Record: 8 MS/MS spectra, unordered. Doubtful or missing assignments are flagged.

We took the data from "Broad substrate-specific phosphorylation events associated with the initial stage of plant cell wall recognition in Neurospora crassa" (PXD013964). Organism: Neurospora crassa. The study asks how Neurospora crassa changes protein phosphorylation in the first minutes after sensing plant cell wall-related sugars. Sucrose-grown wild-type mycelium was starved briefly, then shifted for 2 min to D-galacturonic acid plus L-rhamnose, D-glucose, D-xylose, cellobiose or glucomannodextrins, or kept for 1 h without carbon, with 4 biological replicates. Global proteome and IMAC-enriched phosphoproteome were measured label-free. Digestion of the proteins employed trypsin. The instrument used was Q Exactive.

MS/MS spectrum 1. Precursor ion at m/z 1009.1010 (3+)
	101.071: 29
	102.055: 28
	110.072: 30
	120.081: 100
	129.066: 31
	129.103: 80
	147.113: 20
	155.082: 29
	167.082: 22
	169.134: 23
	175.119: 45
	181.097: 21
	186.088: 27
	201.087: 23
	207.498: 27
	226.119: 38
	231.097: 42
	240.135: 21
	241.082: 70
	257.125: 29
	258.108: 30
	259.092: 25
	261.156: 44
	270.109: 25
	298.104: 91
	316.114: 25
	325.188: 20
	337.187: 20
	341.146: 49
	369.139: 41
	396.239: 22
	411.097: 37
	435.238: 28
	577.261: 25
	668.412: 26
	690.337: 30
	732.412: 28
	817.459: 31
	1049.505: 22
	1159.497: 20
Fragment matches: {"102.055": "a1", "110.072": "imm H", "129.103": "y1-18", "147.113": "y1", "231.097": "a2", "241.082": "b2-18", "258.108": "internal EGA", "259.092": "b2", "261.156": "y2", "298.104": "b3-18", "316.114": "b3", "369.139": "b4-18", "577.261": "y5", "1049.505": "y19(2+)", "1159.497": "y10"}
Peptide: EEGAEGSTS(+79.97)PATEALKDITNETHNSDNK 0.55 or EEGAEGS(+79.97)TSPATEALKDITNETHNSDNK 0.20 or EEGAEGST(+79.97)SPATEALKDITNETHNSDNK 0.10
These differ only in where the modification sits.
Taxon: Neurospora crassa

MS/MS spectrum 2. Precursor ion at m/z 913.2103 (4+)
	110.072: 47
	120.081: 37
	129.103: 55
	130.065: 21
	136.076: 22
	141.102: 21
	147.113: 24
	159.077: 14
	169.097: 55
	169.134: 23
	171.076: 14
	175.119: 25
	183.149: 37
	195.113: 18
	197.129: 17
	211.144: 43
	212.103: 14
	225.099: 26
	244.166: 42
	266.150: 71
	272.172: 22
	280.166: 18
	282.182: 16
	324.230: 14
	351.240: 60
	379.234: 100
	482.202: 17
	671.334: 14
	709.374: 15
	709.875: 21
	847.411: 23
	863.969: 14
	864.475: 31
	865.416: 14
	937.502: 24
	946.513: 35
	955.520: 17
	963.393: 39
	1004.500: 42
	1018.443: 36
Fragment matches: {"110.072": "imm H", "129.103": "y1-18", "147.113": "y1", "159.077": "b2", "244.166": "y2", "266.150": "internal PPA", "282.182": "internal PAI", "324.230": "internal IPL", "379.234": "internal LPPA", "482.202": "y9(2+)", "671.334": "b14(2+)", "865.416": "y9-98", "955.520": "y20-98(2+)", "963.393": "y9", "1004.500": "y20(2+)", "1018.443": "b11"}
Peptide: GTSSSSSSSHIPLLSTLPPAIPNAGLTLPGHSSSS(+79.97)PK 0.25 or GTSSSSSSSHIPLLSTLPPAIPNAGLTLPGHSS(+79.97)SSPK 0.10 or GTSSSSSSSHIPLLSTLPPAIPNAGLTLPGHS(+79.97)SSSPK 0.10 or GTSSSSSSSHIPLLSTLPPAIPNAGLTLPGHSSS(+79.97)SPK 0.10
These differ only in where the modification sits.

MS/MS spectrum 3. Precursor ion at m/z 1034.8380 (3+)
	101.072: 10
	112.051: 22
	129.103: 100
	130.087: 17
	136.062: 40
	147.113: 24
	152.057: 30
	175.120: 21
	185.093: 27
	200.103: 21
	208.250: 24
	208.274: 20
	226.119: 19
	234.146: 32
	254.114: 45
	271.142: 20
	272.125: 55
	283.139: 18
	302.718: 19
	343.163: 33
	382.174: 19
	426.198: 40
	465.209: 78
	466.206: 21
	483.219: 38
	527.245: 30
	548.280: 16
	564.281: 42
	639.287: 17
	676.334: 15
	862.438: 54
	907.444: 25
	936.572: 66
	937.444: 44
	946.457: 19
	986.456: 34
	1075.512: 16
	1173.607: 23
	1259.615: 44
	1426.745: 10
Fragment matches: {"101.072": "imm Q", "129.103": "y1-18", "130.087": "y1-17", "147.113": "y1", "226.119": "a3", "234.146": "y2", "254.114": "b3", "271.142": "internal AAQ", "382.174": "b4", "465.209": "b5-18", "483.219": "b5", "564.281": "b6-18", "907.444": "y9", "1075.512": "y11", "1259.615": "y13"}
Peptide: (-17.03)-QAAQTVADVKS(+79.97)PVQQTKPSPAPTSTTADSK 0.80 or (-17.03)-QAAQTVADVKSPVQQT(+79.97)KPSPAPTSTTADSK 0.05
These differ only in where the modification sits.
Taxon: Neurospora crassa

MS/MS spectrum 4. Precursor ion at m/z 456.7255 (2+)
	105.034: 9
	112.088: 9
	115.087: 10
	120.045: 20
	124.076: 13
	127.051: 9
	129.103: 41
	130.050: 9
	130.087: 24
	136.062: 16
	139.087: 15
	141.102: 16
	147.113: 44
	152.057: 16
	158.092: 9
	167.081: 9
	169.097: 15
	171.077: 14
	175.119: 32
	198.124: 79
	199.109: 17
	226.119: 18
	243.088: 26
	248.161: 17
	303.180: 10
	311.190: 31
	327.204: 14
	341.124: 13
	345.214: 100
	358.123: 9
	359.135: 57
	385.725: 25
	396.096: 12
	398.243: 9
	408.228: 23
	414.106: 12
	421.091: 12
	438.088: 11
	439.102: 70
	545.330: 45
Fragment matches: {"129.103": "y1-18", "130.087": "y1-17", "147.113": "y1", "171.077": "b2-98", "248.161": "y2", "327.204": "y3-18", "345.214": "y3", "545.330": "y5"}
Peptide: TS(+79.97)VSLPTK 0.60 or T(+79.97)SVSLPTK 0.40
These differ only in where the modification sits.
Taxon: Neurospora crassa

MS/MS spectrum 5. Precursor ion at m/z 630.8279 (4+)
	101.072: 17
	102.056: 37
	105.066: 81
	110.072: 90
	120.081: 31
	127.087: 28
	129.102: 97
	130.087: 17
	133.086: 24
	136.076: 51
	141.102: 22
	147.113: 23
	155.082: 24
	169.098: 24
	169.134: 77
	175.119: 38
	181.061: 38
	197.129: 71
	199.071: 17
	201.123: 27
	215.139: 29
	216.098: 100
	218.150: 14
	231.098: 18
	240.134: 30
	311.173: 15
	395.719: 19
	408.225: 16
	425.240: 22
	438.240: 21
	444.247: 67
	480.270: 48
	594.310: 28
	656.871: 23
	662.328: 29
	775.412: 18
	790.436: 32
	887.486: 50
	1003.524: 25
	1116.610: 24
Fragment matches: {"102.056": "a1", "110.072": "imm H", "129.102": "y1-18", "130.087": "y1-17", "136.076": "imm Y", "147.113": "y1", "201.123": "y2-17", "216.098": "internal SGA", "218.150": "y2", "240.134": "b2-18", "425.240": "internal PVID", "438.240": "y4", "656.871": "y12(2+)", "662.328": "y6", "775.412": "y7", "1003.524": "y9", "1116.610": "y10"}
Peptide: EKYVSGAATETAPVIDLLSHGYAK 0.90
Calculated mass: 2519.2908 Da
Error: -3.3 ppm
Backbone bonds with an ion: 8 of 23
Taxon: Neurospora crassa
Residues the ladder does not order: E1-A12, P13-V14, D16-L17, S19-H20, G21-Y22

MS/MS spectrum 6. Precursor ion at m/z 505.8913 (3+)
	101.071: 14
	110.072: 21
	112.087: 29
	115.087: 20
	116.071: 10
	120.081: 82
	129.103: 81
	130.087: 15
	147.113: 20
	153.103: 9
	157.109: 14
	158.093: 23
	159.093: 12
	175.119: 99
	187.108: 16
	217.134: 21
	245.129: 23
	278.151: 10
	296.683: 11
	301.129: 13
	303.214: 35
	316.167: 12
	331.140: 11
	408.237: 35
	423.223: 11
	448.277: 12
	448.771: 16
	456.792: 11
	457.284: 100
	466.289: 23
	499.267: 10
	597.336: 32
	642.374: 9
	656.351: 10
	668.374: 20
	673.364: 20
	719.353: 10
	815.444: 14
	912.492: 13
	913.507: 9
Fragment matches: {"101.071": "imm Q", "112.087": "imm R-17", "157.109": "y1-18", "158.093": "y1-17", "159.093": "imm W", "175.119": "y1", "303.214": "y2", "719.353": "y5"}
Peptide: KNSS(+79.97)ATQDWDKR 0.35 or KNS(+79.97)SATQDWDKR 0.30 or KNSSAT(+79.97)QDWDKR 0.25
These differ only in where the modification sits.
Taxon: Neurospora crassa

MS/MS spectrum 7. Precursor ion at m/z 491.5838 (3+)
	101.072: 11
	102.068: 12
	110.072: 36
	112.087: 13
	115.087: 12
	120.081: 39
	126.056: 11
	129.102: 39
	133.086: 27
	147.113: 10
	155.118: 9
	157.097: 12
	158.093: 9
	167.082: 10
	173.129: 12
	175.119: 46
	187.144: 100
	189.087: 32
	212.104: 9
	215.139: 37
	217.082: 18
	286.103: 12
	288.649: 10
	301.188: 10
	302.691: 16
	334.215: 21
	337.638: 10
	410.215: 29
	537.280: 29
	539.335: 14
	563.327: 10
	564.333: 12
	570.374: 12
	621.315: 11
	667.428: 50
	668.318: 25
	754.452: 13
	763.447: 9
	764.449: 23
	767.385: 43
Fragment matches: {"112.087": "imm R-17", "129.102": "y1-18", "147.113": "y1", "167.082": "b2-98", "301.188": "y3", "334.215": "y6(2+)", "410.215": "b4-98", "570.374": "y5", "621.315": "b6-98", "667.428": "y6", "754.452": "y7"}
Peptide: S(+79.97)PRSPNSPLRGPK 0.65 or SPRS(+79.97)PNSPLRGPK 0.30
These differ only in where the modification sits.
Taxon: Neurospora crassa

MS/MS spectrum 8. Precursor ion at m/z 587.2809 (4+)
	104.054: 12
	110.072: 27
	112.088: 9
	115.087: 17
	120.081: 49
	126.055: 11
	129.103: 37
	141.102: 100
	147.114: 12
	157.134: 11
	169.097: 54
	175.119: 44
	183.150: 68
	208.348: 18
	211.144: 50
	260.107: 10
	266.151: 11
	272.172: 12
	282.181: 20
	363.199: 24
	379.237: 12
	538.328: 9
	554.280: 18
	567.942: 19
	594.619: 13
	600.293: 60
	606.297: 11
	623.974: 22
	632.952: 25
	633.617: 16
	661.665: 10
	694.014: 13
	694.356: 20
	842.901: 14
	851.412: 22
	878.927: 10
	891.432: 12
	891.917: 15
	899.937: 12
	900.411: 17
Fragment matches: {"104.054": "imm M", "112.088": "imm R-17", "141.102": "a2", "169.097": "b2", "175.119": "y1", "266.151": "b3", "282.181": "internal PLA", "363.199": "y3", "379.237": "b4", "632.952": "y17(3+)", "851.412": "y16-98(2+)", "899.937": "y17-98(2+)", "900.411": "y16(2+)"}
Peptide: APPLAPPGSGRPSTRQS(+79.97)MDTSR 0.30 or APPLAPPGS(+79.97)GRPSTRQSMDTSR 0.25 or APPLAPPGSGRPS(+79.97)TRQSMDTSR 0.20 or APPLAPPGSGRPST(+79.97)RQSMDTSR 0.10
These differ only in where the modification sits.
Taxon: Neurospora crassa